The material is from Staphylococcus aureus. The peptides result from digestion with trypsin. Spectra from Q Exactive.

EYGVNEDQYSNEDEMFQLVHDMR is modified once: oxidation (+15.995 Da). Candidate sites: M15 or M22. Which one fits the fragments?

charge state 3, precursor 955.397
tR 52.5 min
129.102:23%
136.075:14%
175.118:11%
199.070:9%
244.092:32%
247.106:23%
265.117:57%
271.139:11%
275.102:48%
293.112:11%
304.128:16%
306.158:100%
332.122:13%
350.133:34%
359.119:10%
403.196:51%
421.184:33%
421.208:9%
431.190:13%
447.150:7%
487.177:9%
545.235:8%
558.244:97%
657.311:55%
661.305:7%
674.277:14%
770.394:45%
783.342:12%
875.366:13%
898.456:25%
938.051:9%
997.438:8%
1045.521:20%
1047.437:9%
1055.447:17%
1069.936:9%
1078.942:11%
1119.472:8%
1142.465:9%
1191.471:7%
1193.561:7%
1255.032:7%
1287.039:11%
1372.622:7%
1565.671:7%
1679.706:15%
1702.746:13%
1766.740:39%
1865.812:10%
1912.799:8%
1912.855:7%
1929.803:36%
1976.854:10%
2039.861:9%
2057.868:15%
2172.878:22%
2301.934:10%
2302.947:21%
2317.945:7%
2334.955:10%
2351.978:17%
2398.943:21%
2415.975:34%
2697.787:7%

Take y2 at 306.158, y4 at 558.244 and y5 at 657.311: this evidence fits M15 and not M22. The position is M15, as in EYGVNEDQYSNEDEM(ox)FQLVHDMR.

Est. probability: 0.99
Annotation: [(136.075, "Imm-Y"), (175.118, "y1"), (244.092, "NE internal"), (265.117, "a2"), (271.139, "GVN internal"), (275.102, "b2-H2O"), (293.112, "b2"), (306.158, "y2"), (332.122, "b3-H2O"), (350.133, "b3"), (359.119, "NED internal"), (421.184, "y3"), (431.190, "b4-H2O"), (487.177, "NEDQ internal"), (545.235, "b5-H2O"), (558.244, "y4"), (657.311, "y5"), (661.305, "y10 2+"), (674.277, "b6-H2O"), (770.394, "y6"), (783.342, "y12 2+"), (875.366, "y14-NH3 2+"), (898.456, "y7"), (1045.521, "y8"), (1142.465, "y18-H2O 2+"), (1372.622, "y11-CH4SO"), (1565.671, "y12"), (1679.706, "y13"), (1702.746, "y14-CH4SO"), (1766.740, "y14"), (1865.812, "y15-CH4SO"), (1929.803, "y15"), (2039.861, "y16-H2O"), (2057.868, "y16"), (2172.878, "y17"), (2301.934, "y18"), (2302.947, "y18 isotope"), (2351.978, "y19-CH4SO"), (2398.943, "y19-NH3"), (2415.975, "y19")]